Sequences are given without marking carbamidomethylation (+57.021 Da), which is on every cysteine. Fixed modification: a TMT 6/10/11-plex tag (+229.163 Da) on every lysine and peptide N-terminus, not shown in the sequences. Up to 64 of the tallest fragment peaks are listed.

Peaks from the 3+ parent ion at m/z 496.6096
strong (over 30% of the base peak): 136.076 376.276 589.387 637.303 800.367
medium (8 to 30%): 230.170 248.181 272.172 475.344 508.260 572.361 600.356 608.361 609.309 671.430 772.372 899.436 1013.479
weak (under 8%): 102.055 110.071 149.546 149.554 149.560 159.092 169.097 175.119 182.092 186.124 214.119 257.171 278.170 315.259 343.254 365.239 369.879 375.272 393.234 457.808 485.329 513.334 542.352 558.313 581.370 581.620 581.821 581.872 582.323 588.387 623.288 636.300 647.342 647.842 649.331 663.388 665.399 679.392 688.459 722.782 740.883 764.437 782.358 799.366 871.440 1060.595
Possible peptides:
1) YDEYVNVK, probability 99%
Calculated mass: 1486.8073 Da
Mass error: -0.2 ppm
Intensity explained: 77%
Backbone bonds with an ion: 7 of 7
Taxon: Homo sapiens
Explained peaks: imm. E 102.055, imm. Y 136.076, int(VN-CO) 186.124, int(VN) 214.119, intact tag 230.170, a1 365.239, y1 376.276, b1 393.234, y2 475.344, b2 508.260, y3-NH3 572.361, y3 589.387, a3 609.309, b3 637.303, y4-NH3 671.430, y4 688.459, a4 772.372, b4-H2O 782.358, b4 800.367, a5 871.440, b5 899.436, b6 1013.479

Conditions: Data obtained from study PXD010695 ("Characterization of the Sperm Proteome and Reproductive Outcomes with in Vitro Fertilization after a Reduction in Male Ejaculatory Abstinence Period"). Organism: Homo sapiens. The sample: material: sperm from semen; clinical group: normal. Digest: trypsin. Mass spectrometer: Orbitrap Fusion. Fragmentation method: HCD.